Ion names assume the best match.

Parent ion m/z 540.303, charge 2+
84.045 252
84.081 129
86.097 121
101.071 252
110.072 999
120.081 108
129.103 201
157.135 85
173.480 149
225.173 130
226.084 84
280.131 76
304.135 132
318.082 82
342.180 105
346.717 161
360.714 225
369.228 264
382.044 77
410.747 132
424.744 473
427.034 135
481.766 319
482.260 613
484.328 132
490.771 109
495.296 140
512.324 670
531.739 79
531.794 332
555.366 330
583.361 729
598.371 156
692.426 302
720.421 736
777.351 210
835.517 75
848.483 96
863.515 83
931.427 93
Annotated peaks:
mz,ion
512.324,b4
583.361,b5 +A
720.421,b6 +H
360.714,b6++
848.483,b7 +Q
424.744,b7++
481.766,b8++ +N
342.180,y3-H2O
495.296,b4-NH3
484.328,a4
555.366,a5
692.426,a6
531.794,prec-NH3++
84.045,immonium E-H2O
86.097,immonium L/I
101.071,immonium Q
110.072,immonium H
Top hit: RILEAHQNV 0.99
Modifications: none; Molecular formula: C46H78N16O14; Calculated mass: 1078.5883 Da; Cleavages seen: 5 of 8; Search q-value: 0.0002; Observed mass: 1078.591 Da; Order taken from the database: R1-E4

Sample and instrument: The sample was taken from Homo sapiens. The sample: run type: fraction series; strain: SK-N-MC expressing HLA-A*02:01; material: cells; health: Ewing sarcoma; treatment: interferon gamma; dose: 100 IU/mL; time: 24 h; extract: HLA class I peptides (bb7.2 immunoprecipitation); fraction: 2. There was no protease digestion in this experiment. Spectra were recorded on Orbitrap Fusion using HCD fragmentation.